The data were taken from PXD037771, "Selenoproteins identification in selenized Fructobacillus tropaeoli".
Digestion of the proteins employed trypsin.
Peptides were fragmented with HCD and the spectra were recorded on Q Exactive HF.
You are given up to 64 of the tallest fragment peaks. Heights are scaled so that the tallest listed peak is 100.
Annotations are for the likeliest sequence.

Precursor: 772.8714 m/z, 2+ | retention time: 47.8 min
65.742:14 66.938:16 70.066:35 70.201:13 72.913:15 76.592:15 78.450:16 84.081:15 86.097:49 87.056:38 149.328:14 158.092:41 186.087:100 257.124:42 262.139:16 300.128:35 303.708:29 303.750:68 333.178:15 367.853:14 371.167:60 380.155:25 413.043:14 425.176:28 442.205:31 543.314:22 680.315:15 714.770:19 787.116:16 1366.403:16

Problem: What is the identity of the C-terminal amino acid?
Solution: Residue: lysine (K).

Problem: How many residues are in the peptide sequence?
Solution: 15 residues long.

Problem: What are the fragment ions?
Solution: {"y2+ +DK": 262.139, "y3+ +A": 333.178, "y5+ +PL": 543.314, "b2+ +NA": 186.087, "b3+ +N": 300.128, "b4+ +A": 371.167, "b5+ +A": 442.205, "b5-NH3+": 425.176, "a1+": 87.056, "a2+": 158.092, "internal ANA": 257.124, "Imm-P": 70.066, "Imm-K-NH3": 84.081, "Imm-L/I": 86.097}

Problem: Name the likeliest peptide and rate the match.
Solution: NANAAIEGM(+15.99)NPLADK (0.99)

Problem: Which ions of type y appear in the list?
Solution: y2, y3 and y5.

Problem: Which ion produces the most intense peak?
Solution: What appears at m/z 186.087 is b2+, namely the first 2 residues (NA), charge 1+.